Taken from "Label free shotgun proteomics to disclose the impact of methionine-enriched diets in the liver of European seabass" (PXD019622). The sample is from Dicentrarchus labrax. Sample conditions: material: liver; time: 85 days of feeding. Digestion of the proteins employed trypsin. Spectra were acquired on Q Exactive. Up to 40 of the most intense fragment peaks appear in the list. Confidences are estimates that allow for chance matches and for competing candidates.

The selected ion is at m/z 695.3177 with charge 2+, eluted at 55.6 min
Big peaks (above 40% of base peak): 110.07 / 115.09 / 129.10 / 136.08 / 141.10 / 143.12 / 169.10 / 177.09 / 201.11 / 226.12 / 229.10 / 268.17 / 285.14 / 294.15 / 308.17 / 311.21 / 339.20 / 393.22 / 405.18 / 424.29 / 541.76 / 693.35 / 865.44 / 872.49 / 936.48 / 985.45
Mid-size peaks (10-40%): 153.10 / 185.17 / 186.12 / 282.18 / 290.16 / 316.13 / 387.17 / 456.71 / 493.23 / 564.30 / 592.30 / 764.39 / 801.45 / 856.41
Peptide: GIHFHTYEPMSA
Reliability: 99%
Runners-up: nothing close
Mods: none | Molecular formula: C63H88N16O18S | Calculated mass: 1388.6183 Da | Precursor mass error: +1.8 ppm | Share of listed intensity explained: 42% | Backbone bonds with an ion: 7 of 11 | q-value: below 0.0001 | Organism: Dicentrarchus labrax | Neutral mass: 1388.621 Da | Order not shown by the fragments: G1-H3, F4-H5, S11-A12
Peak labels: 110.07 [H immonium] | 136.08 [Y immonium] | 143.12 [a_2] | 153.10 [b_2-18] | 177.09 [y_2] | 290.16 [b_3-18] | 308.17 [b_3] | 316.13 [internal PMS] | 387.17 [y_4-18] | 405.18 [y_4] | 493.23 [b_8^2] | 541.76 [b_9^2] | 564.30 [a_5] | 592.30 [b_5] | 693.35 [b_6] | 856.41 [b_7] | 985.45 [b_8]
Looks chimeric with: LGPALATGNTVVM(+15.99)K, 2+, precursor 694.38. Ions: 268.17 [b_3] | 294.15 [y_2] | 339.20 [b_4] | 393.22 [y_3] | 764.39 [y_7] | 865.44 [y_8] | 936.48 [y_9]